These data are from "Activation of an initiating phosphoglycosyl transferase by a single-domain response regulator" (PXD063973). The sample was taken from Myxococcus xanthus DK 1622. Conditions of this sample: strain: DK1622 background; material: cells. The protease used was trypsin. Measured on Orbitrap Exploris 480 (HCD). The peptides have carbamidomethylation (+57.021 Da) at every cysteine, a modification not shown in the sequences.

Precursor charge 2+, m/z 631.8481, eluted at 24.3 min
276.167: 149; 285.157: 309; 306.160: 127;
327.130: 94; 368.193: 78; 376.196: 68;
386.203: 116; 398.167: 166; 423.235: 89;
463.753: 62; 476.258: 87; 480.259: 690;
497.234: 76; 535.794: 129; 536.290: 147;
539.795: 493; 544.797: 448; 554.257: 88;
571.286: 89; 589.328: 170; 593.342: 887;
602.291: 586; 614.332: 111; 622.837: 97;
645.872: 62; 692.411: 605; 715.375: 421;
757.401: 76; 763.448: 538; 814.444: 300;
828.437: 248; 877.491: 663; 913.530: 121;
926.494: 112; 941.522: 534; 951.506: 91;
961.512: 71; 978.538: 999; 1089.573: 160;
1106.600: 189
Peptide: GVQTNAVLGFTR - 99%
Mods: none; Formula: C55H91N17O17; Theoretical neutral mass: 1261.6779 Da; Mass error: +3.0 ppm; From protein: DNA polymerase I (polA, Q1D7R1); Location: 37-48; Neutral mass: 1261.682 Da
Peak identities:
- y2, 276.167
- y3, 423.235
- y4, 480.259
- y5, 593.342
- y6, 692.411
- y7, 763.448
- y8, 877.491
- y9, 978.538
- y10, 1106.600
- b3, 285.157
- b4, 386.203
- b6, 571.286
- y9-NH3, 961.512
- y10-NH3, 1089.573
- y10-H2O 2+, 544.797
- b4-H2O, 368.193
- b6-NH3, 554.257
- precursor-H2O 2+, 622.837
Probably co-isolated: AFRPDAVAIHVLPESGGR [z=3] - y4 376.196, y6 602.291, y7 715.375, b7 757.401, y8 814.444, b8 828.437, b9 941.522, y9 951.506